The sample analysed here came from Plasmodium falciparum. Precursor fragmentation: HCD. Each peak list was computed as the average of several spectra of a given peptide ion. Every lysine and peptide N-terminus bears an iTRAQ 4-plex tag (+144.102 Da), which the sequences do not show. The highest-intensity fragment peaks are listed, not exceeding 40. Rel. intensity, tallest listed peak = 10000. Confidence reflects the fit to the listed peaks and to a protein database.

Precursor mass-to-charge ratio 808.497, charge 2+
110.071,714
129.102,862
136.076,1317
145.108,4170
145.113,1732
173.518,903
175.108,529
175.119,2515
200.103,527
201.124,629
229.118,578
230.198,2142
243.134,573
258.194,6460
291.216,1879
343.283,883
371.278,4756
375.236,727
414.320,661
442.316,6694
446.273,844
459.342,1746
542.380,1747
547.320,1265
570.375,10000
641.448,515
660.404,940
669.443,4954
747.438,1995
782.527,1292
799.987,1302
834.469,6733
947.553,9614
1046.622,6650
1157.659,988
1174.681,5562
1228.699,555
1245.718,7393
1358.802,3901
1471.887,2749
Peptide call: LIAQVISSLTASLR (confidence 99%)
Modified residues: only the fixed ones
Formula: C69[13C]3H130N19[15N]O21
Monoisotopic mass: 1614.9790 Da
Share of listed intensity explained: 88%
Order not shown by the fragments: S12-L13
Explained peaks:
110.071,714 [?]
129.102,862 [?]
136.076,1317 [?]
145.108,4170 [whole tag]
145.113,1732 [?]
173.518,903 [?]
175.108,529 [?]
175.119,2515 [y1+]
200.103,527 [internal AQ]
201.124,629 [internal IS]
229.118,578 [?]
230.198,2142 [a1+]
243.134,573 [?]
258.194,6460 [b1+]
291.216,1879 [?]
343.283,883 [a2+]
371.278,4756 [b2+]
375.236,727 [y3+]
414.320,661 [a3+]
442.316,6694 [b3+]
446.273,844 [y4+]
459.342,1746 [?]
542.380,1747 [a4+]
547.320,1265 [y5+]
570.375,10000 [b4+]
641.448,515 [a5+]
660.404,940 [y6+]
669.443,4954 [b5+]
747.438,1995 [y7+]
782.527,1292 [b6+]
799.987,1302 [prec-NH3++]
834.469,6733 [y8+]
947.553,9614 [y9+]
1046.622,6650 [y10+]
1157.659,988 [y11-NH3+]
1174.681,5562 [y11+]
1228.699,555 [y12-NH3+]
1245.718,7393 [y12+]
1358.802,3901 [y13+]
1471.887,2749 [?]